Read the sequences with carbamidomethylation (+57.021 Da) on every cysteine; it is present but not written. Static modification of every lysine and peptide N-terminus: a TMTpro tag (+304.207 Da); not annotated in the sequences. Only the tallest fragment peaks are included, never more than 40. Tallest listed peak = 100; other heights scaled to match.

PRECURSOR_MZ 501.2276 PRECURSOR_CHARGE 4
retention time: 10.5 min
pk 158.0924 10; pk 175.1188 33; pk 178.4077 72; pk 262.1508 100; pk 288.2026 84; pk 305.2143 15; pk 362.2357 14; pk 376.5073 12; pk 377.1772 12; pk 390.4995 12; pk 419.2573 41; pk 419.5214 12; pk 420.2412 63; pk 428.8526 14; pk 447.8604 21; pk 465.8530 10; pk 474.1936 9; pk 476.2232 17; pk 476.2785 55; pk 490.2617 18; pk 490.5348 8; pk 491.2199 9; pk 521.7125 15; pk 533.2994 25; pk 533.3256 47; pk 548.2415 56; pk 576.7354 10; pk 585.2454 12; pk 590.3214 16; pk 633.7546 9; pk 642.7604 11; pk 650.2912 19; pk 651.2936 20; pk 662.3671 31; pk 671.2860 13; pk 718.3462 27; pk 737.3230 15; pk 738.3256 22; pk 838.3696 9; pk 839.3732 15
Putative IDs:
  GGGGGQDNGLEGLGNDSR with a calcium ion in place of two protons (+37.947 Da); the site is not settled 0.90
What each peak is:
y2: 262.1508
y5: 548.2415
b3: 476.2785
b2: 419.2573
y1: 175.1188
y7: 718.3462
b4: 533.2994
b5: 590.3214
intact tag: 305.2143
b1: 362.2357
y3: 377.1772
y12++: 642.7604
y1-NH3: 158.0924
y4: 491.2199
y4-NH3: 474.1936
y12-H2O++: 633.7546

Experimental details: Sample organism: Homo sapiens. The protease used was trypsin. Tandem mass spectra were obtained on Orbitrap Fusion Lumos by means of HCD fragmentation.